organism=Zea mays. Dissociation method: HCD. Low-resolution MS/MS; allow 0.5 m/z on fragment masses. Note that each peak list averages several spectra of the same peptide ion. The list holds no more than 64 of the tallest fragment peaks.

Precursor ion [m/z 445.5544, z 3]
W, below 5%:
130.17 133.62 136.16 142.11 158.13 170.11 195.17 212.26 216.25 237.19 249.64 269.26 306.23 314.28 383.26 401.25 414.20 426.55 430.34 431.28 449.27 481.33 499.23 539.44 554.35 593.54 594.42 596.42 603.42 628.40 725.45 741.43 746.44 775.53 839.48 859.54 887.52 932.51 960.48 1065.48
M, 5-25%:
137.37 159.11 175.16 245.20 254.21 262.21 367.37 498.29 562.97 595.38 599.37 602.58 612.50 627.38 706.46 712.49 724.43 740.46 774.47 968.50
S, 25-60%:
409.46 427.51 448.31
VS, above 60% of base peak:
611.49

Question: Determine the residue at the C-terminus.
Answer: R (arginine).

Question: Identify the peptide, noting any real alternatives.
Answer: {"LPREDEFWSR": "99%"}

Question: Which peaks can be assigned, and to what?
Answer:
mz,ion
158.13,y(1)-NH3
159.11,W immonium
175.16,y(1)
245.20,y(2)-NH3
262.21,y(2)
306.23,b(5) 2+
367.37,b(3)
430.34,y(3)-H2O
448.31,y(3)
449.27,y(3) isotope
562.97,y(8) 2+
595.38,y(4)
596.42,y(4) isotope
602.58,y(9)-H2O 2+
611.49,y(9) 2+ or b(5)
724.43,y(5)
725.45,y(5) isotope
740.46,b(6)
741.43,b(6) isotope
839.48,y(6)
887.52,b(7)
968.50,y(7)

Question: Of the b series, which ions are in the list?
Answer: b3, b5, b6 and b7.